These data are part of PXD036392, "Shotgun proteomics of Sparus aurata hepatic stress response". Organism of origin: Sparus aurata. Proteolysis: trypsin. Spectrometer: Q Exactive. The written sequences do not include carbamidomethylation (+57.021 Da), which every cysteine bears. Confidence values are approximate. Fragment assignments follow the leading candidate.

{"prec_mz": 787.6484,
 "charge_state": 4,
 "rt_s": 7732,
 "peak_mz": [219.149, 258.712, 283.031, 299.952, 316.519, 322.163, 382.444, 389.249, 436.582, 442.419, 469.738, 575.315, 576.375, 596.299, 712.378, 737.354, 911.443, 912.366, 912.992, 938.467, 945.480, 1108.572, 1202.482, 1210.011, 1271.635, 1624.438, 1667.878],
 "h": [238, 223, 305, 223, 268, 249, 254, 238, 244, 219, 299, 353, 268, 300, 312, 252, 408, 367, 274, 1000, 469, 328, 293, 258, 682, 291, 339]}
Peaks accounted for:
  389.249 y(3)
  469.738 y(8)^2+
  575.315 y(5)
  596.299 b(7)
  712.378 y(6)
  911.443 b(10)
  938.467 y(8)
  945.480 y(17)^2+
  1108.572 y(10)
  1271.635 y(11)
Interpretation: PSGPSAVSLDFSLPGVEHVYGIPEHADTLR
Confidence: 90%
PTMs: none; Mass error: -0.9 ppm; Matched intensity: 49%; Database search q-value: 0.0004; Protein's organism: Sparus aurata; Neutral mass: 3146.564 Da; Order not fixed by the main ion series: P1-V7, S8-D10, F11-L13, P14-V19, G21-I22, P23-E24, A26-D27, T28-R30